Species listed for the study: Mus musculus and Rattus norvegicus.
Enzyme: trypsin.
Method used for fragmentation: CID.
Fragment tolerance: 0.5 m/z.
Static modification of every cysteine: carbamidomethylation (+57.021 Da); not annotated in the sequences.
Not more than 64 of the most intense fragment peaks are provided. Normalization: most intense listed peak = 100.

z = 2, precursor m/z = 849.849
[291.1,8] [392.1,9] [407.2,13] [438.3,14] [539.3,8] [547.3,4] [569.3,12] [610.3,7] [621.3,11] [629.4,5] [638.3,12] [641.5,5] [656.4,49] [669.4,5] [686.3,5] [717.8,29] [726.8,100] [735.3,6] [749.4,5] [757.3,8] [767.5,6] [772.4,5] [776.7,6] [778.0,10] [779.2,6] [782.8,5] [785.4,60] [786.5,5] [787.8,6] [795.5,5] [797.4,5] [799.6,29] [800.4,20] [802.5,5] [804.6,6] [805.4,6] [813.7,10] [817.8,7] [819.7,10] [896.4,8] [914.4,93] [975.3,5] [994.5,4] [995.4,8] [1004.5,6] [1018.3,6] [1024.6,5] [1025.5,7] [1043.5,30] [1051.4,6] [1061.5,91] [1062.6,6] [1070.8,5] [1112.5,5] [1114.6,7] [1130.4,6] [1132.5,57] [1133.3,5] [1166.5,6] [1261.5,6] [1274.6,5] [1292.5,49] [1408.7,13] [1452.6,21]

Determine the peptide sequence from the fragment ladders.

Converting the precursor at m/z 849.849 (2+) to neutral mass gives 1697.683 Da.

y ions: C-terminus first, starting mass water plus a proton (19.018):
y 291.1: +272.1 = residues left unassigned
y 438.3: +147.2 = F
y 569.3: +131.0 = M
y 656.4: +87.1 = S
y 785.4: +129.0 = E
y 914.4: +129.0 = E
y 1061.5: +147.1 = F
y 1132.5: +71.0 = A
y 1292.5: +160.0 = C(+57.02)
y 1452.6: +160.1 = C(+57.02)
Delta (MH+ - last y): 246.1 = a gap, perhaps D + M, or F + V, or M(+15.99) + V

b series, read from the N-terminus, beginning at a proton (1.007):
b 407.2: +406.2 = residues left unassigned
b 1043.5: +636.3 = residues left unassigned
b 1130.4: +86.9 = S
b 1261.5: +131.1 = M
b 1408.7: +147.2 = F
(MH+ - H2O) less the final b ion: 272.0 = residues left unassigned

That gives {246.1}CCAFEESMF{272.1}; these steps do not settle the rest.

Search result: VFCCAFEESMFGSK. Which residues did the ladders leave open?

VF weighs 246.137, for the gap of 246.1.
GSK weighs 272.148, for the gap of 272.1.
The peptide's calculated mass is 1697.689 Da.

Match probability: 0.99
Matched peaks: {"726.8": "y12²⁺", "914.4": "y8", "1061.5": "y9", "785.4": "y7", "1132.5": "y10", "656.4": "y6", "1292.5": "y11", "1043.5": "b8", "717.8": "y12-H2O²⁺", "1452.6": "y12", "438.3": "y4", "1408.7": "b11", "407.2": "b3", "638.3": "b5 or y6-H2O", "569.3": "y5", "896.4": "b7-H2O or y8-H2O", "291.1": "y3", "539.3": "a4", "757.3": "a6", "610.3": "a5", "1114.6": "y10-H2O", "1025.5": "b8-H2O", "1261.5": "b10", "1130.4": "b9", "1062.6": "y9 13C", "1112.5": "b9-H2O", "1133.3": "y10 13C", "786.5": "y7 13C", "1274.6": "y11-H2O"}